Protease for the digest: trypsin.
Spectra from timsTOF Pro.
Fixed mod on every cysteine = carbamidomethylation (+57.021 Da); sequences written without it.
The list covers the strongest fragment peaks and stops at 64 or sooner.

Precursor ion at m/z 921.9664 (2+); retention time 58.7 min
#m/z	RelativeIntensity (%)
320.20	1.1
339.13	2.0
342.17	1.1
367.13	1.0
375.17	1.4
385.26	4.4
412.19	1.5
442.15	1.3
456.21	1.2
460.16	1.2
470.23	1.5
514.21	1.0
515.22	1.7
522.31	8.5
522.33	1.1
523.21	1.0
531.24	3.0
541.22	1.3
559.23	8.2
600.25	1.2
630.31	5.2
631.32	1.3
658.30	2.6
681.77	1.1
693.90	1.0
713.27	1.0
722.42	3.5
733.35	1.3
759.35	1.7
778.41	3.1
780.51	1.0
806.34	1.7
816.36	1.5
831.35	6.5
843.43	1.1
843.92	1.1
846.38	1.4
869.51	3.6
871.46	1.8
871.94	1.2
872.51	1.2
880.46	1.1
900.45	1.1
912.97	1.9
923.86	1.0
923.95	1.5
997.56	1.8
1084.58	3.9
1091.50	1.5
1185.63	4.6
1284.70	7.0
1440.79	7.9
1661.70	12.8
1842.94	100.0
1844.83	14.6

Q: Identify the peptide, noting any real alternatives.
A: TGEDGVVTSQFSLHPLR (prob. 99%)

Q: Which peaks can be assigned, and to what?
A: 385.26 (y3); 522.31 (y4); 722.42 (y6); 869.51 (y7); 997.56 (y8); 1084.58 (y9); 1185.63 (y10); 1284.70 (y11); 1440.79 (y13); 778.41 (y14²⁺); 460.16 (b5); 559.23 (b6); 658.30 (b7); 759.35 (b8); 846.38 (b9); 442.15 (b5-H2O); 541.22 (b6-H2O); 531.24 (a6); 630.31 (a7); 912.97 (prec-H2O²⁺); 1842.94 (prec)